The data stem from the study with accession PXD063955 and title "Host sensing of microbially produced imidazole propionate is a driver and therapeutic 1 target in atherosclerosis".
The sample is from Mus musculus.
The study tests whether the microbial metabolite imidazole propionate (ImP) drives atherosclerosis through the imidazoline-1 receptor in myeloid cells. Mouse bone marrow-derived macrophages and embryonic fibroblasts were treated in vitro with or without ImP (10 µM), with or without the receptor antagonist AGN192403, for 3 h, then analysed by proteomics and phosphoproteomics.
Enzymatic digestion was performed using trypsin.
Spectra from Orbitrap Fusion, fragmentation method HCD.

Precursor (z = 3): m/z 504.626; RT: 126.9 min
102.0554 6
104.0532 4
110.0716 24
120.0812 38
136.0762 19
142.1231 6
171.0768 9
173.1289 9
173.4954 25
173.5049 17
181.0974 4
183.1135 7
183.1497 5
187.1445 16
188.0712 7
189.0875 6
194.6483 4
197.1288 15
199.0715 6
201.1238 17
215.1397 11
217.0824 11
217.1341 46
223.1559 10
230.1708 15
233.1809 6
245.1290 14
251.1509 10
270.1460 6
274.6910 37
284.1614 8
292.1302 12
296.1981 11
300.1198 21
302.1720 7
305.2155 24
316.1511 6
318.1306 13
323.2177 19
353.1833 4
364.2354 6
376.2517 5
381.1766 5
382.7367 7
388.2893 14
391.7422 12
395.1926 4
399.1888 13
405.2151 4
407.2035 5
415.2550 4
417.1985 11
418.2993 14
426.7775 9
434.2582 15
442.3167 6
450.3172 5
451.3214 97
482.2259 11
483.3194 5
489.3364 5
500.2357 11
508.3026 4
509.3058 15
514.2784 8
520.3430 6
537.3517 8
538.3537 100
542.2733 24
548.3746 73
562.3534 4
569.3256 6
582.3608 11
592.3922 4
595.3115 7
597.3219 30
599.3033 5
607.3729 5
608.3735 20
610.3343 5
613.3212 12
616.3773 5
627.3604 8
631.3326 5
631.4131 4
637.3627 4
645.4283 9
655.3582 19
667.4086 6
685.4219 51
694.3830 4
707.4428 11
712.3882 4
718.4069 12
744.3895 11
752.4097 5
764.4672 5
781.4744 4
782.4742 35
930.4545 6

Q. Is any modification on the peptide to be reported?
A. Yes. Modification entry: a TMTpro tag on K11.

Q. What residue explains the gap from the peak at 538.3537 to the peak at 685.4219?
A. The distance between the peaks is 147.0682, which fits the residue mass of phenylalanine (F), 147.0684.

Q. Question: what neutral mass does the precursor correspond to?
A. 1510.856 Da [(m/z − 1.00728) × 3].

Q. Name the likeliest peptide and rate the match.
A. ITVTSEVPFSK[TMTpro]
Confidence in the match: 0.99
Alternative assignments: none

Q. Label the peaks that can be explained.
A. 451.3214 y1, 538.3537 y2, 685.4219 y3, 782.4742 y4, 391.7422 y4^2, 215.1397 b2, 415.2550 b4, 631.3326 b6, 520.3430 y2-18, 667.4086 y3-18, 764.4672 y4-18, 382.7367 y4-18^2, 197.1288 b2-18, 296.1981 b3-18, 613.3212 b6-18, 712.3882 b7-18, 187.1445 a2, 284.1614 internal TVT-18, 300.1198 internal TSE-18, 302.1720 internal TVT, 316.1511 internal SEV, 318.1306 internal TSE, 417.1985 internal VTSE, 102.0554 E immonium, 120.0812 F immonium, 305.2155 cleaved tag

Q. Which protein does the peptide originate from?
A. Large ribosomal subunit protein eL22 (Rpl22, P67984), residues 70 to 80.

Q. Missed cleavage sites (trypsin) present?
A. Zero.

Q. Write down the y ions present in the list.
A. y1, y2, y3 and y4.

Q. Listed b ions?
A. b2, b4 and b6.